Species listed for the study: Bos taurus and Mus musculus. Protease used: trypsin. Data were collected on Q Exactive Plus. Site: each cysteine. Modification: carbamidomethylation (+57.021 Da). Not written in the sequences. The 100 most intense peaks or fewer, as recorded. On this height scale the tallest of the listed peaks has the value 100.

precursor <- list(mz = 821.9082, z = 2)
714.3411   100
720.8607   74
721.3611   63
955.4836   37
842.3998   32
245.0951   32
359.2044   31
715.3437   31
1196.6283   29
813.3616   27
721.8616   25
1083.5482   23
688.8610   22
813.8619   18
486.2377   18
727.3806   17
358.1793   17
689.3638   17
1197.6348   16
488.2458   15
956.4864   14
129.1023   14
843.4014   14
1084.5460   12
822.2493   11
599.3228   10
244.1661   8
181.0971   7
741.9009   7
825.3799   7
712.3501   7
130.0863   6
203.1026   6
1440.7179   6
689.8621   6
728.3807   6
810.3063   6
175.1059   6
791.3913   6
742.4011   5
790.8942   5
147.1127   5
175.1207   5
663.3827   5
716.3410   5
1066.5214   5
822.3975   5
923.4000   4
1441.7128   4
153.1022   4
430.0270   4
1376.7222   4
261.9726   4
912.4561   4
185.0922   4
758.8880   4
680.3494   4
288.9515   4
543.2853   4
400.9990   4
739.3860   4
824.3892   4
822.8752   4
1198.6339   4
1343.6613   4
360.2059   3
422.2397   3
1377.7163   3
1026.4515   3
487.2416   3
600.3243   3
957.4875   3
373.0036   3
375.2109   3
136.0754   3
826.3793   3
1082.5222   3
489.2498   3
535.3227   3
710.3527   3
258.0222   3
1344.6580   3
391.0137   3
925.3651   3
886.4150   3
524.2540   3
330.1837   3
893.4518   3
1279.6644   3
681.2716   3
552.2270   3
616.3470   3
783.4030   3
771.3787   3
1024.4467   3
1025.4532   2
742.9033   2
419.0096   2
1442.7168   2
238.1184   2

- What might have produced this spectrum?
  * TTPM[+15.9949]LQLQPEEPSR (prob. 99%)

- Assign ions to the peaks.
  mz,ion
714.3411,y6
720.8607,y12^2
721.3611,y12^2+i
955.4836,y8
842.3998,y7
245.0951,int. PM[+15.9949]
359.2044,y3
715.3437,y6+i
1196.6283,y10
721.8616,y12^2+2i
1083.5482,y9
688.8610,y12-64^2
486.2377,int. PM[+15.9949]LQ
727.3806,int. PM[+15.9949]LQLQ
358.1793,int. PM[+15.9949]L
689.3638,y12-64^2+i
1197.6348,y10+i
488.2458,y4
956.4864,y8+i
843.4014,y7+i
1084.5460,y9+i
599.3228,int. PM[+15.9949]LQL
825.3799,y7-17
712.3501,y12-17^2
203.1026,b2
1440.7179,y12
689.8621,y12-64^2+2i
728.3807,int. PM[+15.9949]LQLQ+i
175.1059,a2
175.1207,y1
716.3410,y6+2i
1066.5214,y9-17
1441.7128,y12+i
1376.7222,y12-64
912.4561,b8-17
185.0922,b2-18
739.3860,y13-64^2
824.3892,y7-18
1198.6339,y10+2i
1343.6613,y11
360.2059,y3+i
1377.7163,y12-64+i
487.2416,int. PM[+15.9949]LQ+i
600.3243,int. PM[+15.9949]LQL+i
957.4875,y8+2i
826.3793,y7-17+i
489.2498,y4+i
1344.6580,y11+i
1279.6644,y11-64
783.4030,b7-18
771.3787,y13^2
1442.7168,y12+2i

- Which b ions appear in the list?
  b2.

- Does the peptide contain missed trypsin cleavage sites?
  There are none.